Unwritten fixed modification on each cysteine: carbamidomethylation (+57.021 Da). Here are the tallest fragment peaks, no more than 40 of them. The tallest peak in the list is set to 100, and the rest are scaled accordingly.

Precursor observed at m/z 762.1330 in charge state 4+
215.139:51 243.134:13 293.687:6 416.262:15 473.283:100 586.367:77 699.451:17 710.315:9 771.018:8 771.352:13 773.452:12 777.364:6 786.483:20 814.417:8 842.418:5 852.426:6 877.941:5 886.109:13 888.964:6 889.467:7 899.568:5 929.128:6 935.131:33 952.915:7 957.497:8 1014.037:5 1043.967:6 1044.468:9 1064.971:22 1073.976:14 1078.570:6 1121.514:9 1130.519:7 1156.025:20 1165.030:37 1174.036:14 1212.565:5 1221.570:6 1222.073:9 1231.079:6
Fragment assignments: [(416.262, "y4+"), (473.283, "y5+ +G"), (586.367, "y6+ +I"), (293.687, "y6++"), (699.451, "y7+ +I"), (786.483, "y8+ +S"), (899.568, "y9+ +L"), (888.964, "y17++"), (957.497, "y18++ +H"), (1014.037, "y19++ +L"), (852.426, "y23+++"), (886.109, "y24+++ +T"), (935.131, "y25+++ +F"), (243.134, "b2+ +EI"), (1073.976, "b18++"), (1130.519, "b19++ +L"), (1174.036, "b20++ +S"), (1064.971, "b18-H2O++"), (1121.514, "b19-H2O++"), (1165.030, "b20-H2O++"), (1221.570, "b21-H2O++"), (1222.073, "b21-NH3++"), (215.139, "a2+"), (889.467, "y17++ isotope")]
Matches:
1. EIFTDFHELHGDRTFADDLSIIGGLAR (prob. 0.99)
Modified residues: none | Calculated mass: 3044.4992 Da | Precursor mass error: +1.2 ppm | Source protein: Acetyl-coenzyme A carboxylase carboxyl transferase subunit alpha (accA, Q0KCA7) | Position in protein: 78-104 | Neutral mass: 3044.503 Da | Residues the ladder does not order: E1-I2, D5-E8, G11-D18, G24-R27

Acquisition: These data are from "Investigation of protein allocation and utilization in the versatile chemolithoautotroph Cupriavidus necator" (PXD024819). The sample comes from Cupriavidus necator H16. Recorded for this sample: strain: H16 (DSM 428); genome: GCA_000009285.2; material: whole cells; setting: chemostat steady state; medium: minimal medium, ammonium limitation (fructose carbon source); dilution rate: 0.25 per hour. Digestion was done with trypsin. Setup: Q Exactive HF, HCD.